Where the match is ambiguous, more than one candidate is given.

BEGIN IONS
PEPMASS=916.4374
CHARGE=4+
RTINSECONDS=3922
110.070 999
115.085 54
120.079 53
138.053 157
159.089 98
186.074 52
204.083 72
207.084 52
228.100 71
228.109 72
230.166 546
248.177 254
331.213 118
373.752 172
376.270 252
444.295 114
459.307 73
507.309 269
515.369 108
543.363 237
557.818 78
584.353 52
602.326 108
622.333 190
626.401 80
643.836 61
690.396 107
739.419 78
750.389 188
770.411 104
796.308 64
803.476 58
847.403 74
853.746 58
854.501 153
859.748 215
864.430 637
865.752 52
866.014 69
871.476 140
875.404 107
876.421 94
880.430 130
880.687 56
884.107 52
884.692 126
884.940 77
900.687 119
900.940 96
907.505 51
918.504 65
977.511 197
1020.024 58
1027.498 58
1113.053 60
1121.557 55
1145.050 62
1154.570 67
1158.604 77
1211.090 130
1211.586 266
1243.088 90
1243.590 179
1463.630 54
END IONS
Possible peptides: {"[+229.1629]-TLVM[+15.9949]LDEQGEQLDRVEEGM[+15.9949]NHINQDMK[+229.1629]": 0.90}
PTMs: a TMT 6/10/11-plex tag on the N-terminus, oxidation on M4, oxidation on M19 and a TMT 6/10/11-plex tag on K27
Chemical formula: C146[13C]8H254N40[15N]2O54S3
Precursor error: -16.0 ppm
Matched intensity: 53%
Bonds covered: 12 of 26
Protein match: Isoform 2 of Synaptosomal-associated protein 25 (Snap25, P60879-2)
Taxon: Mus musculus
Peaks accounted for: 110.070 -> imm. H | 230.166 -> whole tag | 331.213 -> b1 | 376.270 -> y1 | 444.295 -> b2 | 507.309 -> y2 | 515.369 -> a3 | 543.363 -> b3 | 622.333 -> y3 | 626.401 -> b4-CH4SO | 690.396 -> b4 | 750.389 -> y4 | 803.476 -> b5 | 847.403 -> y5-NH3 | 854.501 -> b6-CH4SO | 864.430 -> y5 | 918.504 -> b6 | 977.511 -> y6 | 1211.586 -> y8-NH3

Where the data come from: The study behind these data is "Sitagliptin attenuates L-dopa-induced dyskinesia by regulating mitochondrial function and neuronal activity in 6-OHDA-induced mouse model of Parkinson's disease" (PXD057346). The sample under study is from Mus musculus. Sample conditions: run type: fraction series; material: striatum; mixed conditions: vehicle + L-dopa and sitagliptin + L-dopa; fraction: fraction 09. Digestion protease: trypsin. These are HCD spectra acquired on Orbitrap Exploris 240.